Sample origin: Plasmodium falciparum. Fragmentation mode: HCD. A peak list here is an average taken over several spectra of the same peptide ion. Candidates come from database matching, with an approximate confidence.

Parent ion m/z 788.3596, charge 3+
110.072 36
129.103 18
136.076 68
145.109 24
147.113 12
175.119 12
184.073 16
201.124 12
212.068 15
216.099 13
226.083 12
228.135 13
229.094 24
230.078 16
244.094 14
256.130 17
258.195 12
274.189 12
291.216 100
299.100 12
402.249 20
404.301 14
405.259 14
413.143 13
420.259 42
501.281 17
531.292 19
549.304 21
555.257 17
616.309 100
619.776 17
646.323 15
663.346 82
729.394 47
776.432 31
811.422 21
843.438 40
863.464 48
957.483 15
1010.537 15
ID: [+144.1021]-LENDLNNS[+79.9663]NDFSINEEK[+144.1021] (prob. 0.99)
Mods: an iTRAQ 4-plex tag on the N-terminus, phosphorylation on S8 and an iTRAQ 4-plex tag on K17 | Chemical formula: C90[13C]6H152N25[15N]2O40P | Share of listed intensity explained: 72% | Source protein: Putative histone-lysine N-methyltransferase 1 (SET1, C6KTD2) | Residues: 2745-2761 | Protein's organism: Plasmodium falciparum
Annotated peaks:
291.22  y1
420.26  y2
549.30  y3
663.35  y4
776.43  y5
863.46  y6
1010.54  y7
258.20  b1
501.28  b3
616.31  b4
729.39  b5
843.44  b6
957.48  b7
274.19  y1-NH3
402.25  y2-H2O
531.29  y3-H2O
646.32  y4-NH3
201.12  internal SI
216.10  internal EN-CO
226.08  internal EN-H2O
228.14  internal LN
229.09  internal NN
230.08  internal ND
244.09  internal EN
145.11  tag ion